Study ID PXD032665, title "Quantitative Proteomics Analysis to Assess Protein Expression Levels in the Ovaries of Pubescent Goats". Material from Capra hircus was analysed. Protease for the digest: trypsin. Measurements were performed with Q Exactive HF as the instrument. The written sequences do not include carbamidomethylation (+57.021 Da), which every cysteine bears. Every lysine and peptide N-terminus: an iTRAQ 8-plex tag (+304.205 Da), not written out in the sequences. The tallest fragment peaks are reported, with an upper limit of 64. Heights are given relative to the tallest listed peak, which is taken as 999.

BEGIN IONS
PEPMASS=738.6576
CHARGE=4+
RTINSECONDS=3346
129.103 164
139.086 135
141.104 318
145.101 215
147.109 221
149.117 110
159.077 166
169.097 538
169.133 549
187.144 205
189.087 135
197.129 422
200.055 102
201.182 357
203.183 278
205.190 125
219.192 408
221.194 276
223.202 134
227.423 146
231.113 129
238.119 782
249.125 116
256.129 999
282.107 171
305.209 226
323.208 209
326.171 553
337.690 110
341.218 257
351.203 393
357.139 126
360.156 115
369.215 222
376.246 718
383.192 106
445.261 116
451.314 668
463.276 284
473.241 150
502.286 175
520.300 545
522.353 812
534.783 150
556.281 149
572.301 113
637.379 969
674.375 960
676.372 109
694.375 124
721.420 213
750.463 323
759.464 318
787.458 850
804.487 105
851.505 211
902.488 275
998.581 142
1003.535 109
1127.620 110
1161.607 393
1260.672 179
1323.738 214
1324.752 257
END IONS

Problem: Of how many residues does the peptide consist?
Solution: Its length is 24 residues.

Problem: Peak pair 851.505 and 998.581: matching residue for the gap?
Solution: Difference 147.076, in line with phenylalanine (F) (residue mass 147.068).

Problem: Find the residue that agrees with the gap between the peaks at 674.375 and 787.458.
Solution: The two peaks differ by 113.083; this matches leucine or isoleucine (L/I), residue mass 113.084.

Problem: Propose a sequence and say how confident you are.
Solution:
1. ASGPGLN(deam)TTGVPASLPVEFTIDAK (prob. 99%)

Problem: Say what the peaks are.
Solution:
451.314 → y1 +K
522.353 → y2 +A
637.379 → y3 +D
750.463 → y4 +I
851.505 → y5 +T
998.581 → y6 +F
1127.620 → y7 +E
1323.738 → y9 +PV
376.246 → b1 +A
463.276 → b2 +S
520.300 → b3 +G
674.375 → b5 +PG
787.458 → b6 +L
902.488 → b7 +N(deam)
1003.535 → b8 +T
1161.607 → b10 +TG
1260.672 → b11 +V
502.286 → b3-H2O
759.464 → a6
159.077 → internal TG
169.097 → internal PA
169.133 → internal VP-CO
197.129 → internal VP
231.113 → internal FT-H2O
238.119 → internal PAS-H2O
249.125 → internal FT
256.129 → internal PAS
326.171 → internal PVE
383.192 → internal PGLN(deam)
473.241 → internal PVEF
305.209 → intact tag
1324.752 → y9 iso1

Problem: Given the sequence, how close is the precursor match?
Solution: The error is -3.4 ppm, given a calculated m/z of 738.6601.